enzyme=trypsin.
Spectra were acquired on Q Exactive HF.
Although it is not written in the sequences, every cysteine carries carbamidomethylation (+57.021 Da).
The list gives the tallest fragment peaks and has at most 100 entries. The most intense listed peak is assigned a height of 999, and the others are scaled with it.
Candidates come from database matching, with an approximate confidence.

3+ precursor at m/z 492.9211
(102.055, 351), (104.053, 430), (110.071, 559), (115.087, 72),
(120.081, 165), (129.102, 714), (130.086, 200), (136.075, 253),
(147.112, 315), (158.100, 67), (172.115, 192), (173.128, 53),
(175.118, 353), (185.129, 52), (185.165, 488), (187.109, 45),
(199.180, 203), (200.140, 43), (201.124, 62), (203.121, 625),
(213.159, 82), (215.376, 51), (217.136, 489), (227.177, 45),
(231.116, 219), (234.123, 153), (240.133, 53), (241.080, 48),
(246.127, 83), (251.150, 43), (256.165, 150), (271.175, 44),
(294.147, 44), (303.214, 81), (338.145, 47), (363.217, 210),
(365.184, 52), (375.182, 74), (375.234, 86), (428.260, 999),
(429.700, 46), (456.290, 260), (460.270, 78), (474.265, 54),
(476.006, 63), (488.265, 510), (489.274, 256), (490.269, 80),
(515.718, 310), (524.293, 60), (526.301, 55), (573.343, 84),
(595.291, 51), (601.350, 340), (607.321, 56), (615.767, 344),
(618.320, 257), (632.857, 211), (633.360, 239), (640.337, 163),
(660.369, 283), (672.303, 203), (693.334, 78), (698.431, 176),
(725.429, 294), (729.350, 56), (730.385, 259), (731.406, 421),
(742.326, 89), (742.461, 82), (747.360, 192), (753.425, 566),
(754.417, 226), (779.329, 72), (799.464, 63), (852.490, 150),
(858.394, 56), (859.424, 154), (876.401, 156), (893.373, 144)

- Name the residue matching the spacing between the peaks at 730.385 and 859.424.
  The step is 129.039; glutamate (E) has residue mass 129.043 and matches it.

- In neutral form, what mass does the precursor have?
  By the relation M = (m/z − 1.00728) × 3, M is 1475.741 Da.

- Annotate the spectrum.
  102.055,imm E
104.053,imm M
175.118,y1
303.214,y2
365.184,y6-H2O^2+
375.182,b3
429.700,y7-H2O^2+
460.270,a4
488.265,b4
489.274,y4
601.350,b5
618.320,y5
729.350,y6-H2O
730.385,b6
747.360,y6
858.394,y7-H2O
859.424,b7
876.401,y7

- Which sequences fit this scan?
  RMSLIEEEGEKR
How sure: very strong, 99%
Likely also present: AAIASVAAQGK (2+, m/z 493.78): y1 147.112, b3 256.165, y5 474.265, y7 660.369, y8 731.406